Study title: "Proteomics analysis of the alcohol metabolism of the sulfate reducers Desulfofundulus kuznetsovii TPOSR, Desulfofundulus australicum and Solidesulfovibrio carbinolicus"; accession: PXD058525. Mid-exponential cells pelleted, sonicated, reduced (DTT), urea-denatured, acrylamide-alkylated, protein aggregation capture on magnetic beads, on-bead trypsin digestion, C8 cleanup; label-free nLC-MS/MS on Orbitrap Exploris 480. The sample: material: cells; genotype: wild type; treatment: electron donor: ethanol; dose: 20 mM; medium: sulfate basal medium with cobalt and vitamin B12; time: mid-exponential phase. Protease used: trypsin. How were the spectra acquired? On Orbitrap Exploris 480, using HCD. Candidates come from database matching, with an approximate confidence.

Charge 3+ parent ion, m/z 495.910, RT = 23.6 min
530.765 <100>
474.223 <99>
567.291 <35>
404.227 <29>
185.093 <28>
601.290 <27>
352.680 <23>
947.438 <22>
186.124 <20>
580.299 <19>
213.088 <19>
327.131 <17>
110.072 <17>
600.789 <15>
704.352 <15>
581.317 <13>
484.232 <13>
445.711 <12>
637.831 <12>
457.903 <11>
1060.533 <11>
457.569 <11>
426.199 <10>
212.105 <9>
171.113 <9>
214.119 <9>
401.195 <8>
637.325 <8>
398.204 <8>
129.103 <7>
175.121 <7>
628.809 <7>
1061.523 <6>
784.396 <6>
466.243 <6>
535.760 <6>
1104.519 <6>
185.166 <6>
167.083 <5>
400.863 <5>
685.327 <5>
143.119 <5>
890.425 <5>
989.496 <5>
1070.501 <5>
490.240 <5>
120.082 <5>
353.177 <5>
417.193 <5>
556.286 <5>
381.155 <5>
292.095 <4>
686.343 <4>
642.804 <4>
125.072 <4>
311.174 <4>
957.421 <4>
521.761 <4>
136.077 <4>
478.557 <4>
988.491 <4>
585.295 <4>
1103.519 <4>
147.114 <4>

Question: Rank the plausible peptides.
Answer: {"DPNVLGGEHYGTAR": "99%"}

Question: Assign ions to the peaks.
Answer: 175.121 y1 | 404.227 y4 | 567.291 y5 | 704.352 y6 | 352.680 y6++ | 445.711 y8++ | 947.438 y9 | 474.223 y9++ | 530.765 y10++ | 580.299 y11++ | 637.325 y12++ | 457.569 y13+++ | 213.088 b2 | 327.131 b3 | 426.199 b4 | 686.343 y6-H2O | 521.761 y10-H2O++ | 628.809 y12-NH3++ | 185.093 a2 | 398.204 a4 | 490.240 prec-NH3+++ | 143.119 int(LG-CO) | 171.113 int(LG) | 186.124 int(NV-CO) | 212.105 int(PN) | 214.119 int(NV) | 311.174 int(PNV) | 381.155 int(GGEH) | 110.072 immonium H | 136.077 immonium Y | 457.903 y13+++ isotope | 637.831 y12++ isotope